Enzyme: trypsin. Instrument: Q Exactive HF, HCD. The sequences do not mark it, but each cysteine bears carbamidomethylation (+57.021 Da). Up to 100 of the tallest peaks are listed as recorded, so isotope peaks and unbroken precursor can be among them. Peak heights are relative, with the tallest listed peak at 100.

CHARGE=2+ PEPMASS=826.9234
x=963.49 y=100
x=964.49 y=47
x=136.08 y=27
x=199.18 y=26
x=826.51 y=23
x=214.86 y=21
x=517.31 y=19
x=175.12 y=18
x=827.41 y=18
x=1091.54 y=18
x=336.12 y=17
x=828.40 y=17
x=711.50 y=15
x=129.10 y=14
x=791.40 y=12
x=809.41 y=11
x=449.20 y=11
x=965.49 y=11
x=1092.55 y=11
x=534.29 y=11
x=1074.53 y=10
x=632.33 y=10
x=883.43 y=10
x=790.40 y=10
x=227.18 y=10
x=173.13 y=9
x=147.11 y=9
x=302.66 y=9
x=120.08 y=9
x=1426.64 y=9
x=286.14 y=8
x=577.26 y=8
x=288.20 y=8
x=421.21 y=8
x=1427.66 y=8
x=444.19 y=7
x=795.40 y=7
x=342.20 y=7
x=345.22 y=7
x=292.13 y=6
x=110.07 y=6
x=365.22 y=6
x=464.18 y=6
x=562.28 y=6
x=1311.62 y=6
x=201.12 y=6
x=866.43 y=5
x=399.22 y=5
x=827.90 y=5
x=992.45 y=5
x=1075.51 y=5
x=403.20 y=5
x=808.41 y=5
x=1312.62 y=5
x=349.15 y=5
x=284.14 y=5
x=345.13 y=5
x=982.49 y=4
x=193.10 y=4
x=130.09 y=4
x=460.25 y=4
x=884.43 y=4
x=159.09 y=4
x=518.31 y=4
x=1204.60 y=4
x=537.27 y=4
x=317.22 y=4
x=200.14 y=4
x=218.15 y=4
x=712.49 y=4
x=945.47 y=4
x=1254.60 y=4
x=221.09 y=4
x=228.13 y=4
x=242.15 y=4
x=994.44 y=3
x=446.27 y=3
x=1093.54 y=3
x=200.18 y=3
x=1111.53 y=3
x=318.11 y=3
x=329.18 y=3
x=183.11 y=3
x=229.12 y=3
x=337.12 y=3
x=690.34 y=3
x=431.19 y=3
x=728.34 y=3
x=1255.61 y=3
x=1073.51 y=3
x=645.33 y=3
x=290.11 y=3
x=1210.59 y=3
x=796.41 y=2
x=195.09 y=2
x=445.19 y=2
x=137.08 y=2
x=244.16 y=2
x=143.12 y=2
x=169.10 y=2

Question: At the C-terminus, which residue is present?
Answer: Arginine (R)

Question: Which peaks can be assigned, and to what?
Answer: 175.12 = y1+ +R, 345.22 = y3+ +AV, 446.27 = y4+ +T, 517.31 = y5+ +A, 632.33 = y6+ +D, 795.40 = y7+ +Y, 866.43 = y8+ +A, 963.49 = y9+ +P, 1091.54 = y10+ +Q, 1254.60 = y11+ +Y, 1311.62 = y12+ +G, 1426.64 = y13+ +D, 227.18 = b2+ +IL, 342.20 = b3+ +D, 399.22 = b4+ +G, 562.28 = b5+ +Y, 690.34 = b6+ +Q, 945.47 = y9-H2O+, 1073.51 = y10-H2O+, 1074.53 = y10-NH3+, 537.27 = y10-H2O++, 199.18 = a2+, 534.29 = a5+, 169.10 = int(PA), 193.10 = int(GY-CO), 201.12 = int(LD-CO), 221.09 = int(GY), 229.12 = int(LD), 286.14 = int(LDG), 292.13 = int(YQ), 336.12 = int(DGY), 349.15 = int(GYQ), 449.20 = int(LDGY), 464.18 = int(DGYQ), 136.08 = immonium Y, 137.08 = immonium Y isotope, 200.18 = a2+ isotope, 337.12 = int(DGY) isotope, 796.41 = y7+ isotope, 964.49 = y9+ isotope, 965.49 = y9+ 2nd isotope, 1092.55 = y10+ isotope, 1255.61 = y11+ isotope, 1312.62 = y12+ isotope, 1427.66 = y13+ isotope

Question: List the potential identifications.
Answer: ILDGYQPAYDATAVR (very high)

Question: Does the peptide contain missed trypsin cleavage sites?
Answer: The peptide contains none.

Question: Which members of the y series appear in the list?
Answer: y1, y3, y4, y5, y6, y7, y8, y9, y10, y11, y12 and y13.

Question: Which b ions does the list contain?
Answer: b2, b3, b4, b5 and b6.

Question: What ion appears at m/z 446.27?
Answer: The ion at m/z 446.27 is y4+, corresponding to the last 4 residues (TAVR), charge 1+.